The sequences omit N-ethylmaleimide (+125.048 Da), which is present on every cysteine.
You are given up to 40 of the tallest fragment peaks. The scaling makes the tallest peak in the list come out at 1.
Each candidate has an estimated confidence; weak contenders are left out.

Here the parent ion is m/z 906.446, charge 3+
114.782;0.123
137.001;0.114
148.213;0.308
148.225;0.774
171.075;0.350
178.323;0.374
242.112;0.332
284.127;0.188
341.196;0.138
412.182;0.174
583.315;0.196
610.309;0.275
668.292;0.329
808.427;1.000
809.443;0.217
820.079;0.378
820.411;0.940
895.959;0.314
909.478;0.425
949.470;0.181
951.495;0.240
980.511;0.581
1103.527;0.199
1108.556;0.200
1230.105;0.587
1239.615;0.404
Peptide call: STAPADQQQPAIAQAMQATPQELGHK, very likely, 90%
Molecular formula: C114H185N35O40S
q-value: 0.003
Source protein: FGENESH: predicted gene_12.179 protein (FGENESH: predicted gene_12.179, A0A0K3CMF4)
Residues: 12-37
Taxon: Rhodotorula toruloides
Measured neutral mass: 2716.316 Da
Specificity: one end was not made by the enzyme
Order not shown by the fragments: S1-Q9, P10-A15, P20-Q21, E22-L23, G24-K26
Fragment annotation: y7 808.427; y9 980.511; y8 909.478; y11 1239.615; b2-18 171.075; b3-18 242.112; internal PADQQQ 668.292; y17^2+ 895.959; y18-17^2+ 951.495; y10 1108.556; y5 583.315; internal PADQ 412.182; y3 341.196

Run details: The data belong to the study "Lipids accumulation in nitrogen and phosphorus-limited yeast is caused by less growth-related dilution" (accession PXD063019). Organisms in this study: Yarrowia lipolytica and Rhodotorula toruloides. Recorded for this sample: strain: IFO0880; material: cells; method: label-free data-dependent acquisition, Orbitrap Fusion Lumos. Digestion of the proteins employed trypsin. The method of fragmentation was HCD.